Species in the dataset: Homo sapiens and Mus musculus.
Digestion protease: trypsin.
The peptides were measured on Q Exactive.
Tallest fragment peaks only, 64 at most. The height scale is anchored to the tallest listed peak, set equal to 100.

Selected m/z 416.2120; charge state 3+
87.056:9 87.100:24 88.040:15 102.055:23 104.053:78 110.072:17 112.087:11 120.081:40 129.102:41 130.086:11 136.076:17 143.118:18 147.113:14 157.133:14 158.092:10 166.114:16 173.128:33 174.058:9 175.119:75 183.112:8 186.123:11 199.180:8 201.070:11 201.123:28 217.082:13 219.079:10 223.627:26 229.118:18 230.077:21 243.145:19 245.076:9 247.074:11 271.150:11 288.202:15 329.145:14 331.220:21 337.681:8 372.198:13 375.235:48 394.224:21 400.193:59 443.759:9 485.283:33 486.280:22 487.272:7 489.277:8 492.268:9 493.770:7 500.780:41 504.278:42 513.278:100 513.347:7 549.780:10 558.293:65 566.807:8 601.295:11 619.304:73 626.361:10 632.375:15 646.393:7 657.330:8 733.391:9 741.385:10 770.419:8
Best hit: MDNVLIDDRR - very strong
Elemental formula: C50H87N17O18S; Monoisotopic mass: 1245.6136 Da; Matched intensity: 34%; Bonds covered: 8 of 9
Ion assignments: {"imm. N": 87.056, "imm. D": 88.040, "imm. M": 104.053, "imm. R-NH3": 112.087, "y1-NH3": 158.092, "y2²⁺": 166.114, "y1": 175.119, "a2": 219.079, "y3²⁺": 223.627, "b2": 247.074, "int. DNV": 329.145, "y2": 331.220, "y5²⁺": 337.681, "y6²⁺": 394.224, "y7²⁺": 443.759, "y8-NH3²⁺": 492.268, "y8²⁺": 500.780, "y9-NH3²⁺": 549.780, "y9²⁺": 558.293, "y5-NH3": 657.330, "y6-NH3": 770.419}
Probable second peptide in the scan: NREILDESLR/3 at m/z 415.56, with b2 271.150, y2 288.202, y3 375.235, b3 400.193, y4 504.278, b4 513.278, y5 619.304, b5 626.361, b6 741.385